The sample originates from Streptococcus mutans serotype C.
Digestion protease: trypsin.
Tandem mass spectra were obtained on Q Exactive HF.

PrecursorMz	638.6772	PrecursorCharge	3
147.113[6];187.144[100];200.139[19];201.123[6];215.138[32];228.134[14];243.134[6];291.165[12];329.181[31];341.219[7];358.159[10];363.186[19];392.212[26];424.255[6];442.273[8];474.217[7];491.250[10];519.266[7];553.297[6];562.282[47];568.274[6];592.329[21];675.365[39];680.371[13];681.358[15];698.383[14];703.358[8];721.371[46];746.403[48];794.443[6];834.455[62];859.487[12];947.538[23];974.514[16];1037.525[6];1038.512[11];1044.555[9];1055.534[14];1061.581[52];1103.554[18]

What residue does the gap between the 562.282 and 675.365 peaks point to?
Gap 113.083: leucine or isoleucine (L/I), residue mass 113.084.

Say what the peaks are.
746.403 (y7); 562.282 (y5); 675.365 (y6); 329.181 (y6-H2O^2+); 200.139 (KA internal); 363.186 (y3); 1103.554 (y10); 974.514 (y9); 681.358 (b6-NH3); 698.383 (b6); 1055.534 (b9); 680.371 (b6-H2O); 859.487 (y8); 1038.512 (b9-NH3); 358.159 (LED internal); 491.250 (y4); 474.217 (y4-NH3); 519.266 (b9-H2O^2+); 794.443 (b7-NH3); 147.113 (y1); 243.134 (LE internal); 1037.525 (b9-H2O); 568.274 (b5-NH3)

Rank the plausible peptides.
1) QKAEQLLEDLAIAQSEK, near certain, 99%
Likely interfering peptide: TLNLLETVTSGK (2+), giving 215.138 (b2); 291.165 (y3); 392.212 (y4); 592.329 (y6); 721.371 (y7); 834.455 (y8); 947.538 (y9); 1061.581 (y10)